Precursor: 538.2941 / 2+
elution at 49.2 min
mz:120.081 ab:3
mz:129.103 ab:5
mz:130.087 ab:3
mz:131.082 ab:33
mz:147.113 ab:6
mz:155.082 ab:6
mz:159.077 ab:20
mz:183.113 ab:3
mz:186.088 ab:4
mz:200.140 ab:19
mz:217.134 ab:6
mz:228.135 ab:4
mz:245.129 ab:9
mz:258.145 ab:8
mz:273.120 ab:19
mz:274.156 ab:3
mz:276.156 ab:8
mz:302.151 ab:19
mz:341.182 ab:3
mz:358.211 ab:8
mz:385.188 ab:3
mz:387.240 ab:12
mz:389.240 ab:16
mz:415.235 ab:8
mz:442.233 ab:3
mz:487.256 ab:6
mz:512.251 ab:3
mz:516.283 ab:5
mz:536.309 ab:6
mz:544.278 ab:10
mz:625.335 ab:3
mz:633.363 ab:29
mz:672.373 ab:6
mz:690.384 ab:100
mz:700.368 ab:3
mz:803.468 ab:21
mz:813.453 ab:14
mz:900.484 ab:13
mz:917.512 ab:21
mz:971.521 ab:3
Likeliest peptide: SANIGPFLEK, confident
Chemical formula: C49H78N12O15
Calculated monoisotopic mass: 1074.5710 Da
From protein: Nuclear receptor coactivator 4 (NCOA4, Q13772)
Organism: Homo sapiens
Residues whose order the peaks leave open: S1-A2
Peak labels: {"690.384": "y6", "131.082": "a2", "633.363": "y5", "917.512": "y8", "803.468": "y7", "159.077": "b2", "302.151": "internal GPF", "273.120": "b3", "200.140": "internal NI-CO", "389.240": "y3", "900.484": "y8-NH3", "245.129": "internal PF", "276.156": "y2", "258.145": "y2-H2O", "415.235": "internal IGPF", "358.211": "internal PFL", "155.082": "internal GP", "147.113": "y1", "672.373": "y6-H2O", "536.309": "y4", "217.134": "internal PF-CO", "487.256": "internal PFLE", "129.103": "y1-H2O", "228.135": "internal NI", "186.088": "internal AN", "130.087": "y1-NH3", "120.081": "imm. F", "971.521": "y9-NH3"}

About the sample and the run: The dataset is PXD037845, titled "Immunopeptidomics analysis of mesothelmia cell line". The sample was sourced from Homo sapiens. Protease digestion: not performed. Instrument used: Orbitrap Fusion.